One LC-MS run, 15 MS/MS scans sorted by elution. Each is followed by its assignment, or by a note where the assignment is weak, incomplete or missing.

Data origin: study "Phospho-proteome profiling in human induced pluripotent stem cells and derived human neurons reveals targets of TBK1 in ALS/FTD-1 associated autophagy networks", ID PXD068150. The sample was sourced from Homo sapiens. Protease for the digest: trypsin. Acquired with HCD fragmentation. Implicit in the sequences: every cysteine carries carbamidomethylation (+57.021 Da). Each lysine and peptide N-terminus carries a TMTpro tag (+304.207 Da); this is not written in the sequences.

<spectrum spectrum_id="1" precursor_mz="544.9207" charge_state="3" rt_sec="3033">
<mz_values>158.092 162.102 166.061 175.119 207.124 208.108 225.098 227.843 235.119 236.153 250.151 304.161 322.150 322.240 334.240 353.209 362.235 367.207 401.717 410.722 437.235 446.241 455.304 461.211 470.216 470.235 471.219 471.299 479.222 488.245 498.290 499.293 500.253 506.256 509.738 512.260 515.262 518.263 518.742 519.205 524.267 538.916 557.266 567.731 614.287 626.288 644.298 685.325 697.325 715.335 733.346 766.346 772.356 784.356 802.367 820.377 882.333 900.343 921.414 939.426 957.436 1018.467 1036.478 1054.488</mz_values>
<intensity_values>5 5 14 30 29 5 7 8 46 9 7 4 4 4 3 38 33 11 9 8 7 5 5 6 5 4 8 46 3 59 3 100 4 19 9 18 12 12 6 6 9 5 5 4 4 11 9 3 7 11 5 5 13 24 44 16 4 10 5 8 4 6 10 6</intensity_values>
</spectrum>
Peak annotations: [(158.09, "y1-NH3"), (175.12, "y1"), (207.12, "int. HP-CO"), (225.10, "int. HS"), (235.12, "int. HP"), (250.15, "b2++"), (304.16, "y2"), (322.15, "int. PHS"), (334.24, "a1"), (362.24, "b1"), (367.21, "b4++"), (401.72, "b5-H2O++"), (410.72, "b5++"), (437.24, "b6-H2O++"), (446.24, "b6++"), (470.22, "y9-H3PO4++"), (470.24, "y4-H2O"), (471.22, "y4-NH3"), (471.30, "a2"), (488.25, "y4"), (499.29, "b2"), (512.26, "parent-H3PO4+++"), (518.74, "y10-H3PO4++"), (519.21, "y9++"), (524.27, "b8-H3PO4++"), (538.92, "parent-H2O+++"), (557.27, "y5-H3PO4"), (567.73, "y10++"), (644.30, "y6-H3PO4"), (715.34, "y7-H3PO4"), (802.37, "y8-H3PO4"), (882.33, "y8-H2O"), (900.34, "y8"), (939.43, "y9-H3PO4"), (1036.48, "y10-H3PO4")]
Likeliest peptide: GHPHSASS[+79.9663]PSER [95%]
Elemental formula: C58[13C]7H103N20[15N]2O25P
Organism: Homo sapiens
Order not fixed by the main ion series: S7-S8, P9-S10

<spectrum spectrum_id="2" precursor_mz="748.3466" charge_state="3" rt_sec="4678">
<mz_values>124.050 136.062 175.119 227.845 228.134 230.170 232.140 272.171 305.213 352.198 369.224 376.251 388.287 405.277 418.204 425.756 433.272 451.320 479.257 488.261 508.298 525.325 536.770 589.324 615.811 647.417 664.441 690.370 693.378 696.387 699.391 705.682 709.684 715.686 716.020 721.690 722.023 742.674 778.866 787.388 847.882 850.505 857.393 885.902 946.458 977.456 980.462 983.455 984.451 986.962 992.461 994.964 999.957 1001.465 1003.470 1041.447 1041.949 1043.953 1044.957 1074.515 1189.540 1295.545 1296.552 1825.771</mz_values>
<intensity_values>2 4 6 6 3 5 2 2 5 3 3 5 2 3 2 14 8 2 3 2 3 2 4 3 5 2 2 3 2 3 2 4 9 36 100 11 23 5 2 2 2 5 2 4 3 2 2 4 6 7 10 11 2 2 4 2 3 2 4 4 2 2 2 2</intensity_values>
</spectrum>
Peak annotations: [(305.21, "whole tag"), (405.28, "a1"), (425.76, "y5++"), (433.27, "b1"), (451.32, "y1"), (589.32, "b3-H3PO4"), (647.42, "y3-NH3"), (664.44, "y3"), (715.69, "parent-H3PO4+++"), (742.67, "parent-NH3+++"), (778.87, "y11++"), (850.51, "y5"), (1295.55, "b9-H3PO4"), (1296.55, "b9-H3PO4 isotope")]
Likeliest peptide: QSS[+79.9663]SEQCSDGEGRK [50%]; QS[+79.9663]SSEQCSDGEGRK [35%]; something else [15%]
The fragments leave the site open.

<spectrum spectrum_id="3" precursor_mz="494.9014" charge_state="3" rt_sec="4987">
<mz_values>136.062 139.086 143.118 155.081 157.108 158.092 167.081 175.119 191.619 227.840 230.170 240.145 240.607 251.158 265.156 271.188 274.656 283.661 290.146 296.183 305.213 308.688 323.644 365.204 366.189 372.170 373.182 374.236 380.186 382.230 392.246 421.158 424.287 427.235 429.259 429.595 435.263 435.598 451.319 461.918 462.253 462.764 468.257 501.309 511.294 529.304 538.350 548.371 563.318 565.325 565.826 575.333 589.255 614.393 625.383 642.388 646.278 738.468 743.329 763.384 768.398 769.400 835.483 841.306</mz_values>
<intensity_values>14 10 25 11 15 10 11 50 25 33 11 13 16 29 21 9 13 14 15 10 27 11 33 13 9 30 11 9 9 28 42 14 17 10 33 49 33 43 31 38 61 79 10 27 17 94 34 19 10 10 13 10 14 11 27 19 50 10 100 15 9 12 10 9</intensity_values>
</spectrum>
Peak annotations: [(157.11, "y1-H2O"), (158.09, "y1-NH3"), (175.12, "y1"), (265.16, "b2++"), (290.15, "y2"), (305.21, "whole tag"), (323.64, "y6-H3PO4++"), (372.17, "y7-H3PO4++"), (373.18, "y3-H3PO4"), (392.25, "b1"), (421.16, "y7++"), (501.31, "a2"), (511.29, "b2-H2O"), (529.30, "b2"), (589.26, "y5-H3PO4"), (614.39, "a3"), (642.39, "b3"), (646.28, "y6-H3PO4"), (743.33, "y7-H3PO4"), (841.31, "y7")]
Likeliest peptide: SHIPGSET[+79.9663]DR [90%]; SHIPGS[+79.9663]ETDR [10%]
The fragments leave the site open.
Elemental formula: C52[13C]7H97N16[15N]2O24P
Organism: Homo sapiens
Order not fixed by the main ion series: P4-T8

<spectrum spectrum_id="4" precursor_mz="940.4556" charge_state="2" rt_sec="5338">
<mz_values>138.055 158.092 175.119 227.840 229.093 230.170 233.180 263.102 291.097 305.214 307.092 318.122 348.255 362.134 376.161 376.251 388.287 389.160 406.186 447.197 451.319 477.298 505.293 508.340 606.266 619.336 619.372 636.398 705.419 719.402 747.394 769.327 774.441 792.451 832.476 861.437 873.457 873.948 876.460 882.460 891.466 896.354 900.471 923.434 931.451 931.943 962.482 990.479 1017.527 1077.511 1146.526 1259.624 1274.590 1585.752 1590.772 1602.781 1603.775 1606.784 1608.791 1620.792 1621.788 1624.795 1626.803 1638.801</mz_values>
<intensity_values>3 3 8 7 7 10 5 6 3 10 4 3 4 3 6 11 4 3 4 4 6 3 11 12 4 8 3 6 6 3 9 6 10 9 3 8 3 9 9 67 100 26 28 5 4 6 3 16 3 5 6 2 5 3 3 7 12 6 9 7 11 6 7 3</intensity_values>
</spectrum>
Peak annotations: [(305.21, "whole tag"), (348.26, "a1"), (376.25, "b1"), (451.32, "y1"), (477.30, "a2"), (505.29, "b2"), (508.34, "y2"), (619.34, "b3"), (619.37, "y3-NH3"), (636.40, "y3"), (705.42, "y4-H3PO4"), (719.40, "a4"), (747.39, "b4"), (792.45, "y5-H3PO4"), (861.44, "b5"), (891.47, "parent-H3PO4++"), (931.45, "parent-H2O++"), (931.94, "parent-NH3++"), (962.48, "a6"), (990.48, "b6"), (1077.51, "b7"), (1146.53, "b8-H3PO4"), (1274.59, "b9-H3PO4")]
Likeliest peptide: AENQNESS[+79.9663]QGK [98%]
Elemental formula: C61[13C]14H125N18[15N]4O31P
Organism: Homo sapiens
Order not fixed by the main ion series: none

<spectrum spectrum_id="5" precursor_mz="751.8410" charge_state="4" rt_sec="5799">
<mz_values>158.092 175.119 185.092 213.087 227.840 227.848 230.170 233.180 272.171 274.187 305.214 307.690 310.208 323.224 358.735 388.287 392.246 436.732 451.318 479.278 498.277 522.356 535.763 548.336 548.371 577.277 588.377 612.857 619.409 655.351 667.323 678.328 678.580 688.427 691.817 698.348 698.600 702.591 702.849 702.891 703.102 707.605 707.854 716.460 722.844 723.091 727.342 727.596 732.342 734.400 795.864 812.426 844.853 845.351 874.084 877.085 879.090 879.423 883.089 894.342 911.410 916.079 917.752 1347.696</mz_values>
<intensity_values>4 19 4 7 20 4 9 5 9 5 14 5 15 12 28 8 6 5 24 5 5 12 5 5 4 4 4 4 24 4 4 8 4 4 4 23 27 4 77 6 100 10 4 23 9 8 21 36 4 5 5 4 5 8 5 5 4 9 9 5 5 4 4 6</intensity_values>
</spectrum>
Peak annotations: [(158.09, "y1-NH3"), (175.12, "y1"), (272.17, "y2"), (305.21, "whole tag"), (307.69, "y5++"), (392.25, "b1"), (436.73, "y7++"), (479.28, "b2"), (498.28, "y4-NH3"), (535.76, "y9-H3PO4++"), (548.34, "b5++"), (612.86, "b6++"), (727.34, "parent-H3PO4++++"), (727.60, "parent-H3PO4++++ isotope"), (734.40, "b8++"), (812.43, "b10-H3PO4++")]
Likeliest peptide: SSPSKENESS[+79.9663]DS[+79.9663]EEEVSRPR [45%]; SSPSKENES[+79.9663]SDS[+79.9663]EEEVSRPR [45%]
The fragments leave the site open.
Organism: Homo sapiens

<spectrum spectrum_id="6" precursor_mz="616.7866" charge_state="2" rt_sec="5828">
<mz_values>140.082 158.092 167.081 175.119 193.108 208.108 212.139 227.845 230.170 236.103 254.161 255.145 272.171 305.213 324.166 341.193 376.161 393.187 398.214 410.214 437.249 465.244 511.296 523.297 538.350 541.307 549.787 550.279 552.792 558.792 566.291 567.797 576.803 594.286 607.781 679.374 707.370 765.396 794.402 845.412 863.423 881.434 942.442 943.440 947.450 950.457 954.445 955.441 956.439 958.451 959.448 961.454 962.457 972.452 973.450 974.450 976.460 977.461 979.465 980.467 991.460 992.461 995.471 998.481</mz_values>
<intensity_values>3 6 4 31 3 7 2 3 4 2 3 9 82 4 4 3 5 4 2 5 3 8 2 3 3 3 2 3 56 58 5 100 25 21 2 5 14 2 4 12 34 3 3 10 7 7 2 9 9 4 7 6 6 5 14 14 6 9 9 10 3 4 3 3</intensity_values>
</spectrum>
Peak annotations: [(158.09, "y1-NH3"), (175.12, "y1"), (254.16, "y2-H2O"), (255.15, "y2-NH3"), (272.17, "y2"), (305.21, "whole tag"), (341.19, "y3-H3PO4"), (437.25, "a1"), (465.24, "b1"), (541.31, "y5-H3PO4"), (566.29, "a2"), (567.80, "parent-H3PO4++"), (594.29, "b2"), (607.78, "parent-H2O++"), (679.37, "a3"), (707.37, "b3"), (794.40, "b4"), (863.42, "b5-H3PO4")]
Likeliest peptide: CELSS[+79.9663]PR [99%]
Elemental formula: C41[13C]7H83N12[15N]2O19PS
Organism: Homo sapiens
Order not fixed by the main ion series: none

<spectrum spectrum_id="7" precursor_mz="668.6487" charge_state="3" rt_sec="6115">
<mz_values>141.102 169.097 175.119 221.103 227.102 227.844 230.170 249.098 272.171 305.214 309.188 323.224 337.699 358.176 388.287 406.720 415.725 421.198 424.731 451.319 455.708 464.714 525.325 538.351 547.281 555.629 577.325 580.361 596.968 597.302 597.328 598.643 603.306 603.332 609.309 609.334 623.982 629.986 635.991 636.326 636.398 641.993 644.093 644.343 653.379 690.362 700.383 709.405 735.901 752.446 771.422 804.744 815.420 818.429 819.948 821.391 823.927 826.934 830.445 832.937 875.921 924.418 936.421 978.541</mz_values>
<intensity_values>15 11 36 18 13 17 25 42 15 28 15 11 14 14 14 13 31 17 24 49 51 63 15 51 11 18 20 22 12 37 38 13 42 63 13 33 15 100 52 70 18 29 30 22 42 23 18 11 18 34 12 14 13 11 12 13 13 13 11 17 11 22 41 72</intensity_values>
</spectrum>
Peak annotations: [(305.21, "whole tag"), (309.19, "b3-H3PO4++"), (337.70, "b4-H3PO4++"), (358.18, "b3++"), (421.20, "b5-H3PO4++"), (451.32, "y1"), (464.71, "b6-H3PO4++"), (538.35, "y2"), (635.99, "parent-H3PO4+++"), (636.33, "parent-H3PO4+++ isotope"), (653.38, "y3"), (752.45, "y4"), (978.54, "y6")]
Likeliest peptide: SRS[+79.9663]GS[+79.9663]SPEVDSK [35%]; S[+79.9663]RSGS[+79.9663]SPEVDSK [25%]; SRS[+79.9663]GSS[+79.9663]PEVDSK [20%]; S[+79.9663]RSGSS[+79.9663]PEVDSK [15%]
The fragments leave the site open.
Organism: Homo sapiens

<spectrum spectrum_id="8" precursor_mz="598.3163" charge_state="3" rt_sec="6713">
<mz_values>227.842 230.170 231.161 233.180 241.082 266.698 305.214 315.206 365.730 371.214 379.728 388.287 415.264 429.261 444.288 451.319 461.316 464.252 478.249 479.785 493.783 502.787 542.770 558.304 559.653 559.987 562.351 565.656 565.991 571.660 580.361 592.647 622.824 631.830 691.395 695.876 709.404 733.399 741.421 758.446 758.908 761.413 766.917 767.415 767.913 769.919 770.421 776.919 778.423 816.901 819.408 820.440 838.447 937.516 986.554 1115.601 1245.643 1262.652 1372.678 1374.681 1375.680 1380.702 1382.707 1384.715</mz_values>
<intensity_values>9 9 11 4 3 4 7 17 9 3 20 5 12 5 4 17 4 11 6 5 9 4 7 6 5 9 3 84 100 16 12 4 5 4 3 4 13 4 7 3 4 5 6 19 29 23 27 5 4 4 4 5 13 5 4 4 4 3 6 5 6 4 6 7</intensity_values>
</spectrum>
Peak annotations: [(231.16, "b1++"), (305.21, "whole tag"), (315.21, "b3-H3PO4++"), (379.73, "b4-H3PO4++"), (429.26, "b5-H3PO4++"), (451.32, "y1"), (461.32, "b1"), (478.25, "b5++"), (493.78, "b6-H3PO4++"), (542.77, "b6++"), (558.30, "b7-H3PO4++"), (562.35, "y2-H2O"), (565.66, "parent-H3PO4+++"), (565.99, "parent-H3PO4+++ isotope"), (580.36, "y2"), (622.82, "b8-H3PO4++"), (691.40, "y3-H2O"), (709.40, "y3"), (758.45, "b4-H3PO4"), (820.44, "y4-H2O"), (838.45, "y4"), (937.52, "y5"), (986.55, "b6-H3PO4"), (1115.60, "b7-H3PO4")]
Likeliest peptide: RVS[+79.9663]EVEEEK [99%]
Elemental formula: C61[13C]14H128N15[15N]4O28P
Organism: Homo sapiens
Order not fixed by the main ion series: V2-E4

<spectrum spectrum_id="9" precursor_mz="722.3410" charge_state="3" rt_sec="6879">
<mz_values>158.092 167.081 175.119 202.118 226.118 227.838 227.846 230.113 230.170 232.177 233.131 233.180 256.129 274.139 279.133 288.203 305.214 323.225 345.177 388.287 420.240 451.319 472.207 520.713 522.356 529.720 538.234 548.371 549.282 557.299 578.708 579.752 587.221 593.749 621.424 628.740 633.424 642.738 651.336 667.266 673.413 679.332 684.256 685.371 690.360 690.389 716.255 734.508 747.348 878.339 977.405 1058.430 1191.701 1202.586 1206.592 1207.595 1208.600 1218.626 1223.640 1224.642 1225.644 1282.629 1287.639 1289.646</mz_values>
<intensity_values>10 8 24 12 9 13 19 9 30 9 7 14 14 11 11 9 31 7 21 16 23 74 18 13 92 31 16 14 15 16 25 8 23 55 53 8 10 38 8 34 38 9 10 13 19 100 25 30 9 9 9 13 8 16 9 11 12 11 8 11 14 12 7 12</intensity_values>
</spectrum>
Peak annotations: [(305.21, "whole tag"), (420.24, "b1"), (451.32, "y1"), (472.21, "b6-H3PO4++"), (522.36, "y2"), (529.72, "b7-H3PO4++"), (557.30, "b2"), (578.71, "b7++"), (593.75, "b8-H3PO4++"), (621.42, "y3"), (642.74, "b8++"), (667.27, "b9-H3PO4++"), (716.26, "b9++"), (734.51, "y4"), (1058.43, "b7-H3PO4")]
Likeliest peptide: DHS[+79.9663]DSDDQM[+15.9949]LVAK [60%]; DHSDS[+79.9663]DDQM[+15.9949]LVAK [35%]
The fragments leave the site open.
Organism: Homo sapiens

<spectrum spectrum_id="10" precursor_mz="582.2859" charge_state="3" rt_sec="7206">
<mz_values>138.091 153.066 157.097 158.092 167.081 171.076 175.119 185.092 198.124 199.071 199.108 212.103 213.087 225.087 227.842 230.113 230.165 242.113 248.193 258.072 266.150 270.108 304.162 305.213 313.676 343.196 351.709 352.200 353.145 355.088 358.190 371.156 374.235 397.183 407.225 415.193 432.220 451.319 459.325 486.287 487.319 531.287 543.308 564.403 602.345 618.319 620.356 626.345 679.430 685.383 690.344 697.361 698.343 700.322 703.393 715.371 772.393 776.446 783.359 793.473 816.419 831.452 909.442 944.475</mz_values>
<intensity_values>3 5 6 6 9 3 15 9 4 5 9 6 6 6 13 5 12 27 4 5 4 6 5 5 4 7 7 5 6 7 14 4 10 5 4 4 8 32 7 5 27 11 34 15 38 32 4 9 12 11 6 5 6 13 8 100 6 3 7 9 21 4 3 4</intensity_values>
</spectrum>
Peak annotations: [(157.10, "int. PS-CO"), (158.09, "y1-NH3"), (167.08, "int. PS-H2O"), (175.12, "y1"), (185.09, "int. PS"), (199.11, "int. TP"), (212.10, "int. TQ-H2O"), (230.11, "int. TQ"), (266.15, "y4++"), (304.16, "y2"), (305.21, "whole tag"), (358.19, "y6++"), (415.19, "y3-NH3"), (432.22, "y3"), (487.32, "b2-H3PO4"), (531.29, "y4"), (602.35, "b3-H3PO4"), (618.32, "y5"), (697.36, "y6-H2O"), (698.34, "y6-NH3"), (700.32, "b3"), (703.39, "b4-H3PO4"), (715.37, "y6"), (783.36, "b4-H2O"), (816.42, "y7"), (831.45, "b5-H3PO4"), (944.48, "y8")]
Likeliest peptide: S[+79.9663]IDTQTPSVQER [99%]
Elemental formula: C63[13C]7H119N18[15N]2O29P
Organism: Homo sapiens
Order not fixed by the main ion series: S1-D3

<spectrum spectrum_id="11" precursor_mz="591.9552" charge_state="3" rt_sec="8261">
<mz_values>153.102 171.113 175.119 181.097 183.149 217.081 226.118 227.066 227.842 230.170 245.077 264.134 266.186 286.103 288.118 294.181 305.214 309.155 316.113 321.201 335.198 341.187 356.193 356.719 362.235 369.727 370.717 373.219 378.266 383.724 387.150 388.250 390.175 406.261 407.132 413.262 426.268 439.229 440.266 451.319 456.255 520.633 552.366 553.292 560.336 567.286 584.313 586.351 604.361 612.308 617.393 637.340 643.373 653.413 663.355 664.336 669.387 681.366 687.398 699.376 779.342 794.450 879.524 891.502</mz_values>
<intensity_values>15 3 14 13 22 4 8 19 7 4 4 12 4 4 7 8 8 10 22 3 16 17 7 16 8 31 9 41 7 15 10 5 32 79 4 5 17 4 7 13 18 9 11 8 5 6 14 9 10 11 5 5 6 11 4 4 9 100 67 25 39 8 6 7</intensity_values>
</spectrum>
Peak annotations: [(175.12, "y1"), (226.12, "int. PQ"), (305.21, "whole tag"), (341.19, "y6-H3PO4++"), (356.19, "y3-NH3"), (373.22, "y3"), (378.27, "a1"), (390.18, "y6++"), (406.26, "b1"), (407.13, "int. PQT[+79.9663]"), (456.26, "y4-H3PO4"), (584.31, "y5-H3PO4"), (586.35, "b3-H2O"), (604.36, "b3"), (681.37, "y6-H3PO4"), (687.40, "b4-H3PO4"), (779.34, "y6"), (794.45, "y7-H3PO4"), (891.50, "y8-H3PO4")]
Likeliest peptide: TPTT[+79.9663]PLPQT[+79.9663]PTR [98%]
Elemental formula: C65[13C]7H123N17[15N]2O28P2
Organism: Homo sapiens
Order not fixed by the main ion series: P2-T3, T4-L6, P7-T9, P10-T11

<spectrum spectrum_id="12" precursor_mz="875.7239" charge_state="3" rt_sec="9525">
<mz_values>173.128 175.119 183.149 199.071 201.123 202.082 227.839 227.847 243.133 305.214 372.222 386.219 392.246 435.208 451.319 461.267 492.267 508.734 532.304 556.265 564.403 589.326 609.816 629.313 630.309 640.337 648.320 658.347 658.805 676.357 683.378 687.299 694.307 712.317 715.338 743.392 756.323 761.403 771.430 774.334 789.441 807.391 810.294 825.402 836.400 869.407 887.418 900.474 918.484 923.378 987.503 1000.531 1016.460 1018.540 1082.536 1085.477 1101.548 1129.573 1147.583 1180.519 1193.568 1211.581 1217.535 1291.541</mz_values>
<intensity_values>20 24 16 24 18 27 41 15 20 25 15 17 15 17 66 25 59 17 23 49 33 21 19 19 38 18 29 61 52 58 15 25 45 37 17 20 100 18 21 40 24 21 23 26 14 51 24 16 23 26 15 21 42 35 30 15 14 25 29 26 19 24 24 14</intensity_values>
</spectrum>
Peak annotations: [(173.13, "int. SL-CO"), (175.12, "y1"), (201.12, "int. SL"), (202.08, "int. SN"), (243.13, "int. LE"), (305.21, "whole tag"), (392.25, "b1"), (461.27, "b2-H3PO4"), (492.27, "y4-CH4SO"), (532.30, "b3-H3PO4"), (556.27, "y4"), (589.33, "b4-H3PO4"), (676.36, "b5-H3PO4"), (687.30, "b4"), (712.32, "y6-H3PO4"), (756.32, "b5-H2O"), (774.33, "b5"), (789.44, "b6-H3PO4"), (810.29, "y6"), (825.40, "y7-H3PO4"), (869.41, "b6-H2O"), (887.42, "b6"), (918.48, "b7-H3PO4"), (923.38, "y7"), (1016.46, "b7"), (1082.54, "y10-H3PO4"), (1085.48, "b8-H2O"), (1180.52, "y10"), (1211.58, "y11-H3PO4"), (1217.54, "b9"), (1291.54, "y11-H2O")]
Likeliest peptide: SS[+79.9663]AGSLESNVEGSIISS[+79.9663]PHM[+15.9949]R [85%]; S[+79.9663]SAGSLESNVEGSIISS[+79.9663]PHM[+15.9949]R [10%]
The fragments leave the site open.
Elemental formula: C95[13C]7H172N28[15N]2O44P2S
Organism: Homo sapiens
Order not fixed by the main ion series: S2-G4, S8-N9, V10-E11, G12-I14, S16-S17, P18-M20

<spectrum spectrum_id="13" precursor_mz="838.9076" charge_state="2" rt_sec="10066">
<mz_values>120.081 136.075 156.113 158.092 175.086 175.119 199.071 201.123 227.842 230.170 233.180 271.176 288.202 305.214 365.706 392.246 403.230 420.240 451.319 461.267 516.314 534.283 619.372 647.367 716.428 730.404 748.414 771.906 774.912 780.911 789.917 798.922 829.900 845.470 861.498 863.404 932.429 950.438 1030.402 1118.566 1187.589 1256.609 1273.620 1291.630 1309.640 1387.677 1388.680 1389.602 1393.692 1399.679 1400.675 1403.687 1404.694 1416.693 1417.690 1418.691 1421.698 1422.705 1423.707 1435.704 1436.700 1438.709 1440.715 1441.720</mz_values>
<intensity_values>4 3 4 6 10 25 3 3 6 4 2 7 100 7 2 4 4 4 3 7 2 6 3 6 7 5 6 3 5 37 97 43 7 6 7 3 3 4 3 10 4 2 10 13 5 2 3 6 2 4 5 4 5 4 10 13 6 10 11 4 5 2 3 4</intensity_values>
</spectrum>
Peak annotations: [(158.09, "y1-NH3"), (175.12, "y1"), (201.12, "int. SI"), (271.18, "y2-NH3"), (288.20, "y2"), (305.21, "whole tag"), (392.25, "b1"), (403.23, "y3"), (461.27, "b2-H3PO4"), (516.31, "y4"), (716.43, "y6"), (789.92, "parent-H3PO4++"), (829.90, "parent-H2O++"), (845.47, "y7"), (863.40, "b6-H3PO4"), (950.44, "b7-H3PO4"), (1030.40, "b7-H2O"), (1118.57, "y10"), (1187.59, "y11-H3PO4"), (1291.63, "b10-H3PO4"), (1389.60, "b10")]
Likeliest peptide: SS[+79.9663]GSEESILDLR [95%]
Elemental formula: C60[13C]7H115N16[15N]2O29P
Organism: Homo sapiens
Order not fixed by the main ion series: G3-E5, S7-I8

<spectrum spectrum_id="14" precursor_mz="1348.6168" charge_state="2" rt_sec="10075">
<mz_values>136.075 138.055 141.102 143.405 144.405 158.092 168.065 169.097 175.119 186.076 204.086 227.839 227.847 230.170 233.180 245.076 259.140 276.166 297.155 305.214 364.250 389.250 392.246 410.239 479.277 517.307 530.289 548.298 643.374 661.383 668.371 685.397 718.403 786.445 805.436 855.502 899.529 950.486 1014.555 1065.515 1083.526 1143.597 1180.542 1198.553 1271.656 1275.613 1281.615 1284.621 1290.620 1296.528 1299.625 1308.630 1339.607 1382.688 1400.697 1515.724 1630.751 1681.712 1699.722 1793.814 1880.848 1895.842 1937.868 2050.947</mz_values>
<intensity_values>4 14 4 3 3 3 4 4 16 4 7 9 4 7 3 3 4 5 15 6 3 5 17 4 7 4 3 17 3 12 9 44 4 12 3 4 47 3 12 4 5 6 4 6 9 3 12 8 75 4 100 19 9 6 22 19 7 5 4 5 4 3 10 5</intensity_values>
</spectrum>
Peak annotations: [(136.08, "imm Y"), (141.10, "int. PA-CO"), (158.09, "y1-NH3"), (169.10, "int. PA"), (175.12, "y1"), (245.08, "int. DE"), (259.14, "y2-NH3"), (276.17, "y2"), (297.16, "int. PAQ"), (305.21, "whole tag"), (364.25, "a1"), (389.25, "y3"), (392.25, "b1"), (410.24, "int. PAQL"), (479.28, "b2"), (517.31, "y4"), (548.30, "b3-H3PO4"), (661.38, "b4-H3PO4"), (668.37, "y6-NH3"), (685.40, "y6"), (718.40, "b5-H3PO4"), (786.45, "y7"), (805.44, "b6-H3PO4"), (899.53, "y8"), (1014.56, "y9"), (1083.53, "b8-H3PO4"), (1143.60, "y10"), (1198.55, "b9-H3PO4"), (1271.66, "y11"), (1296.53, "b9"), (1299.63, "parent-H3PO4++"), (1339.61, "parent-H2O++"), (1382.69, "y12-H2O"), (1400.70, "y12"), (1515.72, "y13"), (1630.75, "y14"), (1699.72, "b13-H3PO4"), (1793.81, "y15"), (1880.85, "y16"), (1937.87, "y17"), (2050.95, "y18")]
Likeliest peptide: SSS[+79.9663]LGSYDDEQEDLTPAQLTR [98%]
Elemental formula: C103[13C]7H176N27[15N]2O47P
Organism: Homo sapiens
Order not fixed by the main ion series: P16-A17

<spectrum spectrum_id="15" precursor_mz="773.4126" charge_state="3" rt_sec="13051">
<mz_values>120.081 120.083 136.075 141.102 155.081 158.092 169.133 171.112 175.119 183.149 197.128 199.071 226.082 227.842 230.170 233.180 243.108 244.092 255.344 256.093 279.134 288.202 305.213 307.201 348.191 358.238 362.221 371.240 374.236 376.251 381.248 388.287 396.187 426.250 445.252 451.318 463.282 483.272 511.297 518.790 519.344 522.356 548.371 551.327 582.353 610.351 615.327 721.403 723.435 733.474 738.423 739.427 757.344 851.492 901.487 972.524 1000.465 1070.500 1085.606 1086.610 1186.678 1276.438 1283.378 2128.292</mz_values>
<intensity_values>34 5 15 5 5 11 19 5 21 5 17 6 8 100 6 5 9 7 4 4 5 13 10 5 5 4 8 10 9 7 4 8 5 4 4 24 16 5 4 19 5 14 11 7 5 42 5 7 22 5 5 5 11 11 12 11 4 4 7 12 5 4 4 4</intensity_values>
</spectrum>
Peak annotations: [(120.08, "imm F"), (136.08, "imm Y"), (158.09, "y1-NH3"), (175.12, "y1"), (305.21, "whole tag"), (348.19, "int. SFL"), (371.24, "y3"), (376.25, "b1"), (463.28, "b2"), (511.30, "y5-H3PO4"), (582.35, "a3"), (610.35, "b3"), (723.44, "b4"), (738.42, "y7-H3PO4"), (851.49, "b5"), (901.49, "y8-H3PO4"), (972.52, "y9-H3PO4"), (1070.50, "y9"), (1085.61, "y10-H3PO4")]
Likeliest peptide: ASFLQNAVLAYVQAS[+79.9663]PVR [99%]
Elemental formula: C96[13C]7H166N25[15N]2O31P
Organism: Homo sapiens
Order not fixed by the main ion series: N6-L9, A10-S15, P16-V17